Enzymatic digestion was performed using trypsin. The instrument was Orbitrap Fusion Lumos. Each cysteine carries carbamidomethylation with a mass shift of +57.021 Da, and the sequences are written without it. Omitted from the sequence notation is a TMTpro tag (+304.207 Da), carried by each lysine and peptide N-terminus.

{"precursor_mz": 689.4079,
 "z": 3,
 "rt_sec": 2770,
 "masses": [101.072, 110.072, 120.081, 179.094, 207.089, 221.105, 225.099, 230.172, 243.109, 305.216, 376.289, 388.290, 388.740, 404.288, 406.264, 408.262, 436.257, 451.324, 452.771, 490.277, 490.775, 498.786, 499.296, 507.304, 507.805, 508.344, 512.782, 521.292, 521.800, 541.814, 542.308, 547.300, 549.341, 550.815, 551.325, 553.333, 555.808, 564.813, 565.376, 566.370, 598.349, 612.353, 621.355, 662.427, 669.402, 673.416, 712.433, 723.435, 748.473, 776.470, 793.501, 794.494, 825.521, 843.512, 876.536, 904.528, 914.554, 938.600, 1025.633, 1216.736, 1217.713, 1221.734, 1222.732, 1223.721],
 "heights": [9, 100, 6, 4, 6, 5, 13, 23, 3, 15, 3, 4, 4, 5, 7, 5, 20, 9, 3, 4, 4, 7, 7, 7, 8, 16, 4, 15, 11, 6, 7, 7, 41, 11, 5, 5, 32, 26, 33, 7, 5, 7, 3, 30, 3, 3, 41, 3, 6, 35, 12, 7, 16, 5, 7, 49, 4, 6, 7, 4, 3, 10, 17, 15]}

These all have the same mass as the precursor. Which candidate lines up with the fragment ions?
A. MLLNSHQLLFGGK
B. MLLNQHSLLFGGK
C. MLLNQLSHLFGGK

Answer: B
How many b and y ions match? 11 for A, 14 for B and 10 for C.

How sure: 99%
Interpreted peaks: immonium Q = 101.072 | immonium H = 110.072 | immonium F = 120.081 | int HS-H2O = 207.089 | int HS = 225.099 | int NQ = 243.109 | intact tag = 305.216 | a1 = 408.262 | b1 = 436.257 | y1 = 451.324 | y2 = 508.344 | b6-NH3++ = 512.782 | b6++ = 521.292 | b2 = 549.341 | b7-H2O++ = 555.808 | b7++ = 564.813 | b8-H2O++ = 612.353 | b8++ = 621.355 | b3 = 662.427 | y4 = 712.433 | a4 = 748.473 | b4 = 776.470 | y5 = 825.521 | a5 = 876.536 | b5 = 904.528 | y6 = 938.600 | y7 = 1025.633